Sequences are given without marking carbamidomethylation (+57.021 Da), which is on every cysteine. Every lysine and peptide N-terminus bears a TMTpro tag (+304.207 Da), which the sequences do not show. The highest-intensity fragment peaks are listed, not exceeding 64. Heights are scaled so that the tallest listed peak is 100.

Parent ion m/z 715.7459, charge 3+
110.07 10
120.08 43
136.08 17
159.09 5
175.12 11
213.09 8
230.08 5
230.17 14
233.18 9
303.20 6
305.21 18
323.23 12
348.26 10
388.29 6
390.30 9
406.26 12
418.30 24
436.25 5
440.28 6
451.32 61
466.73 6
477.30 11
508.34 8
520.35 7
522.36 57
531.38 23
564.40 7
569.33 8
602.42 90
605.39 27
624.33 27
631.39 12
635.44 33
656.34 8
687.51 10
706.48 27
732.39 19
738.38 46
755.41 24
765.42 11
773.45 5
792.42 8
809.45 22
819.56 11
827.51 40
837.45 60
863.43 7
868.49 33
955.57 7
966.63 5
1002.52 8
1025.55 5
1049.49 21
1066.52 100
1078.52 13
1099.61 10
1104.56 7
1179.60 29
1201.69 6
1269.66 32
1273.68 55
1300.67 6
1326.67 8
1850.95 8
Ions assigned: y1 451.32; y2 522.36; y3 635.44; y4 706.48; y5 819.56; y6 966.63; b1 406.26; b2 477.30; b3 624.33; b4 738.38; b5 837.45; b7 1066.52; b8 1179.60; b9 1326.67; b5-CH4SO 773.45; b7-CH4SO 1002.52; b7-NH3 1049.49; a5 809.45; int(ND) 230.08; F immonium 120.08; tag ion 305.21
Likeliest peptide: TAM(+15.99)NVNDLFLAIAK
Match confidence: 99%
Alternatives: none
Mass error: -0.1 ppm | Bond coverage: 12 of 13 | Source protein: small monomeric GTPase (Rab5b, F7F3T1) | Species: Rattus norvegicus

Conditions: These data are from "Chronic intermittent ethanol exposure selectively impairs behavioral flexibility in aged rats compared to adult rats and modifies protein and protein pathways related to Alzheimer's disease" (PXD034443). Source organism: Rattus norvegicus. Recorded for this sample: material: hippocampus; time: aged (70 weeks old at start); tmt mix: ethanol gavage and water gavage rats; fraction: 20. Proteins were digested with trypsin. The experiment used Q Exactive HF as its mass spectrometer.